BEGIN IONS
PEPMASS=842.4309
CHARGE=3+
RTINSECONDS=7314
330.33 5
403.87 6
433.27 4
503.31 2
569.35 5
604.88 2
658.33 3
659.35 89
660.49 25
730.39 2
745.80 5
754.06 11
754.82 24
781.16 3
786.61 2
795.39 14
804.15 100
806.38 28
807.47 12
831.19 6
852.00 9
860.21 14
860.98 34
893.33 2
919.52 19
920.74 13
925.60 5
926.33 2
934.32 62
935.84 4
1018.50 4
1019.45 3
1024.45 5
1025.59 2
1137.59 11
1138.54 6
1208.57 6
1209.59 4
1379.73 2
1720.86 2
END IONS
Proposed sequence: (+229.16)-SSVC(+57.02)DDMIAGNQVLFPEGK(+229.16)
Reliability: 99%
Mods: a TMT 6/10/11-plex tag on the N-terminus, carbamidomethylation on C4 and a TMT 6/10/11-plex tag on K19 | Monoisotopic mass: 2524.2707 Da | Mass error: +0.1 ppm | Share of listed intensity explained: 79% | Backbone bonds with an ion: 11 of 18 | Protein match: inositol-3-phosphate synthase (PAPYR_1227, A0ABQ8USF5) | Protein positions: 356-374 | Taxon: Paratrimastix pyriformis | Residues whose order the peaks leave open: S1-V3, C4-D6, G10-N11, P16-E17, G18-K19
Identified fragments: 804.15 -> b13^2; 659.35 -> y4; 934.32 -> b15^2; 806.38 -> y5; 660.49 -> y4 13C; 754.82 -> b12^2; 919.52 -> y6; 860.21 -> b14^2; 807.47 -> y5 13C; 1137.59 -> b8; 1208.57 -> b9; 403.87 -> y5^2; 1138.54 -> b8 13C; 330.33 -> y4^2; 1024.45 -> b7; 569.35 -> b8^2; 1209.59 -> b9 13C; 1018.50 -> y7; 433.27 -> y2; 1019.45 -> y7 13C; 604.88 -> b9^2; 1379.73 -> b11; 1025.59 -> b7 13C; 503.31 -> b3; 893.33 -> b6

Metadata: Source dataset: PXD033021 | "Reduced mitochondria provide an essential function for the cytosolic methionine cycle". The sample comes from Paratrimastix pyriformis. Conditions of this sample: material: cells; tmt channels: differential centrifugation subcellular fractions (LOPIT). The sample was digested using trypsin. Fragmentation: CID; instrument: Orbitrap Fusion. Fragment m/z values are accurate only to about 0.5.